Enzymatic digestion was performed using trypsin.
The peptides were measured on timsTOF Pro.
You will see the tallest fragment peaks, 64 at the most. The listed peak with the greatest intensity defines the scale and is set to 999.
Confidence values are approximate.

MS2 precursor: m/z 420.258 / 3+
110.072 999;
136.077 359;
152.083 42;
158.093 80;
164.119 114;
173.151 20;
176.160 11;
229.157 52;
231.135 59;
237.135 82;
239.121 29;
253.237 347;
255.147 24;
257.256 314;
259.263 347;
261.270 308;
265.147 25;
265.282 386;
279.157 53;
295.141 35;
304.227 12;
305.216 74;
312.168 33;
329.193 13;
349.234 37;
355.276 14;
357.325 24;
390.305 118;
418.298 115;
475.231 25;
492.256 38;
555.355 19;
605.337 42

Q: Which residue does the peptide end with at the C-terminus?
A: Residue: arginine (R).

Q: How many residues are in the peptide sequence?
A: 8 residues in total.

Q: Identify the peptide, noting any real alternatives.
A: [TMTpro]-LHVLYGPR
Chance of being right: 99%
Other possibilities: none

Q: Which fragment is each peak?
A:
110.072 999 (immonium H);
136.077 359 (immonium Y);
152.083 42 (?);
158.093 80 (y1-NH3);
164.119 114 (?);
173.151 20 (?);
176.160 11 (?);
229.157 52 (?);
231.135 59 (?);
237.135 82 (internal HV);
239.121 29 (?);
253.237 347 (?);
255.147 24 (y2-NH3);
257.256 314 (?);
259.263 347 (?);
261.270 308 (?);
265.147 25 (?);
265.282 386 (?);
279.157 53 (?);
295.141 35 (?);
304.227 12 (?);
305.216 74 (cleaved tag);
312.168 33 (y3-NH3);
329.193 13 (y3);
349.234 37 (?);
355.276 14 (?);
357.325 24 (?);
390.305 118 (a1);
418.298 115 (b1);
475.231 25 (y4-NH3);
492.256 38 (y4);
555.355 19 (b2);
605.337 42 (y5)

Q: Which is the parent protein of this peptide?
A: Intercellular adhesion molecule 1 (ICAM1, Q9ERF7), residues 386 to 393.

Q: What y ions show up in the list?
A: y3, y4 and y5.

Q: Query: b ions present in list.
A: b1 and b2.

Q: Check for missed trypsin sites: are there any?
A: Missed cleavages: none.